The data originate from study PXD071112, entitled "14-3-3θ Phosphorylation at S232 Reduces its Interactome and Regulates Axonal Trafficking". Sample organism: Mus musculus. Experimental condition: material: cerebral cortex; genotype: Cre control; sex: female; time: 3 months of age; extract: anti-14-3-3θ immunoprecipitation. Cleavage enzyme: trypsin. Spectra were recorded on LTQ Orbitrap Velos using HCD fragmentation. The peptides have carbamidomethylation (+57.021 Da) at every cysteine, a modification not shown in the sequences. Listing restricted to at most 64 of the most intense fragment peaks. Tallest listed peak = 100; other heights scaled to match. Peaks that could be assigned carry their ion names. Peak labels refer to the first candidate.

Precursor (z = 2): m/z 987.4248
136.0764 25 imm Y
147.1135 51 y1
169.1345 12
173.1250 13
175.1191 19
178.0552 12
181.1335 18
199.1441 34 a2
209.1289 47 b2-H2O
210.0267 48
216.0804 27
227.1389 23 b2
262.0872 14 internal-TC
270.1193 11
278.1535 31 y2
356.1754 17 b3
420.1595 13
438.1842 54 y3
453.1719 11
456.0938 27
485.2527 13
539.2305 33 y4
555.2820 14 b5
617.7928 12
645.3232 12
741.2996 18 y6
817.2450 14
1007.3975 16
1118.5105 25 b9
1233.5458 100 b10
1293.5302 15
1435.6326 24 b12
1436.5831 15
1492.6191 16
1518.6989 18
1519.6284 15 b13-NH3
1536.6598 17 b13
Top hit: [Acetyl]-LAEQAERYDDMATCMK (0.85)
PTMs: acetylation on the N-terminus
Formula: C80H128N22O30S3
Theoretical neutral mass: 1972.8329 Da
Mass error: +1.1 ppm
Share of listed intensity explained: 61%
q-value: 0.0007
Protein: 14-3-3 protein theta (Ywhaq, P68254)
Position in protein: 12-27
Taxon: Mus musculus